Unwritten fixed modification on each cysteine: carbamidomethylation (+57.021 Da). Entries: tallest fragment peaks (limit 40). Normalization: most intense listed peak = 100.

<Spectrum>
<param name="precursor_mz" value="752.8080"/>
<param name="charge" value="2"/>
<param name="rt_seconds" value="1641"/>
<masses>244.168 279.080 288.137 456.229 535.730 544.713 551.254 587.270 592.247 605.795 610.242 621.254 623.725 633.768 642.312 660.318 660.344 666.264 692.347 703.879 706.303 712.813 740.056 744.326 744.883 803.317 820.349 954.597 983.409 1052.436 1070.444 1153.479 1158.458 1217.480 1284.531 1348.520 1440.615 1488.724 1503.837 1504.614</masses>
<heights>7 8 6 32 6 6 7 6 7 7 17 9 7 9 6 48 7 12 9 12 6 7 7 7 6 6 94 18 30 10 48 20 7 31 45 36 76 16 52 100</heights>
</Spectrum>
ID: GVMM(+15.99)SYCGFHSGR (prob. 99%)
Chemical formula: C62H93N19O19S3; Share of listed intensity explained: 57%; Stretches of unproven order: G1-V2, G8-F9, H10-R13
Identified fragments:
internal-MM(+15.99): 279.080
b3: 288.137
y4: 456.229
y9++: 535.730
y6-H2O: 642.312
y6: 660.318
y7-NH3: 803.317
y7: 820.349
y8: 983.409
y9-H2O: 1052.436
y9: 1070.444
y10-CH4SO: 1153.479
y10: 1217.480
y11: 1348.520
p: 1504.614

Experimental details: Cleavage enzyme: trypsin. Which instrument? timsTOF Pro.